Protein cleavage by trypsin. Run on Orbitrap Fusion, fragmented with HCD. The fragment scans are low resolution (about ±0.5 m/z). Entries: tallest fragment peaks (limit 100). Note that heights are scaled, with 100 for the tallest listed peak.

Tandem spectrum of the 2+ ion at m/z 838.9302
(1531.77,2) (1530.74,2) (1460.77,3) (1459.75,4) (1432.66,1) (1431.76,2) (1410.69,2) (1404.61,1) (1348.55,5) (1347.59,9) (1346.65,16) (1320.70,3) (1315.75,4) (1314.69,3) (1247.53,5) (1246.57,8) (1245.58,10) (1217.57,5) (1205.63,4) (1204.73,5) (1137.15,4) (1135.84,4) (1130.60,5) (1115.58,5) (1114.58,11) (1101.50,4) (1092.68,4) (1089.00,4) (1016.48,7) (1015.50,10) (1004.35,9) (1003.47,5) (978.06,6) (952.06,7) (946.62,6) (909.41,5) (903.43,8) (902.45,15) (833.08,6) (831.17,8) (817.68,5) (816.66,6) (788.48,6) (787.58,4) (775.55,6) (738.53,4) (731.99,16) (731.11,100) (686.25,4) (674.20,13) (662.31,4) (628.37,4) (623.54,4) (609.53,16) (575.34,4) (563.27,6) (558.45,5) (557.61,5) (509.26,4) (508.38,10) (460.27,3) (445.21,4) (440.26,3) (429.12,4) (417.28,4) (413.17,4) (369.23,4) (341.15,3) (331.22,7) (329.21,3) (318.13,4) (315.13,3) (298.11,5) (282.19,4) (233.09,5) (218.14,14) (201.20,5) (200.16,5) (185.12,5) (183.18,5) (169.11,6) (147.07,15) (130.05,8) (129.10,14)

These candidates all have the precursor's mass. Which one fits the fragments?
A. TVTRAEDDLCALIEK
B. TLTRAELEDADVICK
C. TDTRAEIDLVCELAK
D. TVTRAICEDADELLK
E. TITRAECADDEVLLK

TDTRAEIDLVCELAK, candidate C.

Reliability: near certain
Annotation: y_1-H2O (129.10), y_1 (147.07), y_2-H2O (200.16), y_2 (218.14), b_3 (318.13), y_3 (331.22), y_4 (460.27), b_9++ (508.38), y_5 (563.27), b_11++ (609.53), y_6 (662.31), b_6 (674.20), y_13++ (731.11), y_7 (775.55), y_14++ (788.48), b_8 (902.45), b_8 M+1 (903.43), y_9 (1003.47), b_9 (1015.50), b_9 M+1 (1016.48), b_10 (1114.58), b_11 (1217.57), b_12 (1346.65), b_12 M+1 (1347.59), a_13 (1431.76), b_13 (1459.75), b_14 (1530.74), b_14 M+1 (1531.77)